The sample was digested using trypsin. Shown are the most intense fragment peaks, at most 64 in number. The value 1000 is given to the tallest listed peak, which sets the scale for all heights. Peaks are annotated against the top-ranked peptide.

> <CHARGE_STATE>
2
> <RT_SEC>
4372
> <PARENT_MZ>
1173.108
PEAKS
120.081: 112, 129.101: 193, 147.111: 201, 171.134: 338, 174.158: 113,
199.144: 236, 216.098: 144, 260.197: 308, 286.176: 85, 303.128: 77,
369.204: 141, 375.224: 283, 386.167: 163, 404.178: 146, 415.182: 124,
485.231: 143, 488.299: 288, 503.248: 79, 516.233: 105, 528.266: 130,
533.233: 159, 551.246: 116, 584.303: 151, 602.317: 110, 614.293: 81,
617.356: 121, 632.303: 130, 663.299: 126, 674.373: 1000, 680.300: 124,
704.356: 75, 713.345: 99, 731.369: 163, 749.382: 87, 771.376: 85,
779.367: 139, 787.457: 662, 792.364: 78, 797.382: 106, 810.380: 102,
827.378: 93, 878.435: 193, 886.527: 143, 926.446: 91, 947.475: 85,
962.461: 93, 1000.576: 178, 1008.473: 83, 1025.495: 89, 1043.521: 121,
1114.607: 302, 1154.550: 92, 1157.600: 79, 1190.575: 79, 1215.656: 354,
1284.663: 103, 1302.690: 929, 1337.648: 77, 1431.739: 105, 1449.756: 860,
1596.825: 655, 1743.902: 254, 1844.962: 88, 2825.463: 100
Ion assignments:
  147.111 y1
  260.197 y2
  375.224 y3
  617.356 y5
  674.373 y6
  787.457 y7
  886.527 y8
  1000.576 y9
  1114.607 y10
  1215.656 y11
  1302.690 y12
  1449.756 y13
  1596.825 y14
  1743.902 y15
  1844.962 y16
  199.144 b2
  286.176 b3
  602.317 b6
  749.382 b7
  1043.521 b9
  129.101 y1-H2O
  1284.663 y12-H2O
  1431.739 y13-H2O
  584.303 b6-H2O
  731.369 b7-H2O
  878.435 b8-H2O
  1025.495 b9-H2O
  216.098 internal-TN
  303.128 internal-STN
  404.178 internal-STNT
  415.182 internal-GEID
  120.081 immonium F
Best candidate: VVSTNTFFFSTNNVIGEIDIK
Certainty: almost certain
PTMs: none
Molecular formula: C107H165N25O34
Intensity explained: 69%
Observed mass: 2344.201 Da
Cleavage: one end was not made by the enzyme
Order taken from the database: T4-N5, E17-I18